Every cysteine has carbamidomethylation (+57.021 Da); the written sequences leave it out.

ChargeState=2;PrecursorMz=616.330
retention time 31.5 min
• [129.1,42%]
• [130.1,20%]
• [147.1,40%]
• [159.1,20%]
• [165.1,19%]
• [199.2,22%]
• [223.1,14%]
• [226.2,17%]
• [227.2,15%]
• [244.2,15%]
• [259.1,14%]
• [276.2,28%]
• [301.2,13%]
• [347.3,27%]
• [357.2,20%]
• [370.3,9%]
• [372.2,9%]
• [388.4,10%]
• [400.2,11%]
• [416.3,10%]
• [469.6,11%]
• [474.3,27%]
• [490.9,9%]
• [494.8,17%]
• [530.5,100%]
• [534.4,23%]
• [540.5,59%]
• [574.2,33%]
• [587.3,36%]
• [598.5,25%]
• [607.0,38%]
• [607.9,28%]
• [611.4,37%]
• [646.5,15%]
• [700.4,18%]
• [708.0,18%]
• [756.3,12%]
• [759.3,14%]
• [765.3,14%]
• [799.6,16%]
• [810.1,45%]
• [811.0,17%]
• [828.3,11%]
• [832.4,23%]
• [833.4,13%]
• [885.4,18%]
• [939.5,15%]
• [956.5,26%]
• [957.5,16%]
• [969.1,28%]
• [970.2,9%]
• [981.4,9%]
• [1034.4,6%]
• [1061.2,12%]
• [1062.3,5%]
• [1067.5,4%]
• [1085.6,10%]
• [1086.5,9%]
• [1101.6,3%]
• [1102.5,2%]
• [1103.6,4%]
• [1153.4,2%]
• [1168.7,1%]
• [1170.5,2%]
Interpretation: EENTLLKQEK
ID confidence: 75%
Next best: GDAGVKELDSLK [10%]; anything else [15%]
More than one sequence is compatible with the scan.
Fragment ions for the leading candidate:
• [129.1,42%] y1-H2O
• [130.1,20%] ?
• [147.1,40%] y1
• [159.1,20%] ?
• [165.1,19%] ?
• [199.2,22%] ?
• [223.1,14%] ?
• [226.2,17%] ?
• [227.2,15%] ?
• [244.2,15%] ?
• [259.1,14%] b2
• [276.2,28%] y2
• [301.2,13%] ?
• [347.3,27%] ?
• [357.2,20%] ?
• [370.3,9%] ?
• [372.2,9%] ?
• [388.4,10%] ?
• [400.2,11%] ?
• [416.3,10%] ?
• [469.6,11%] ?
• [474.3,27%] b4
• [490.9,9%] ?
• [494.8,17%] ?
• [530.5,100%] ?
• [534.4,23%] ?
• [540.5,59%] ?
• [574.2,33%] ?
• [587.3,36%] b5
• [598.5,25%] ?
• [607.0,38%] prec-H2O++
• [607.9,28%] ?
• [611.4,37%] ?
• [646.5,15%] ?
• [700.4,18%] b6
• [708.0,18%] ?
• [756.3,12%] ?
• [759.3,14%] ?
• [765.3,14%] ?
• [799.6,16%] ?
• [810.1,45%] ?
• [811.0,17%] ?
• [828.3,11%] b7
• [832.4,23%] ?
• [833.4,13%] ?
• [885.4,18%] ?
• [939.5,15%] b8-NH3
• [956.5,26%] b8
• [957.5,16%] b8 isotope
• [969.1,28%] ?
• [970.2,9%] ?
• [981.4,9%] ?
• [1034.4,6%] ?
• [1061.2,12%] ?
• [1062.3,5%] ?
• [1067.5,4%] b9-H2O
• [1085.6,10%] b9
• [1086.5,9%] ?
• [1101.6,3%] ?
• [1102.5,2%] ?
• [1103.6,4%] ?
• [1153.4,2%] ?
• [1168.7,1%] ?
• [1170.5,2%] ?

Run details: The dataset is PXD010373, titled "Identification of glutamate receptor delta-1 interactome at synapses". Origin (species): Mus musculus. The sample: strain: Swiss; material: brain synaptic membrane fraction; time: postnatal day 15; extract: immunoprecipitation, on-bead tryptic digest. The peptides result from digestion with trypsin. Tandem mass spectra were obtained on Orbitrap Fusion Lumos by means of HCD fragmentation. Low-resolution MS/MS; allow 0.5 m/z on fragment masses.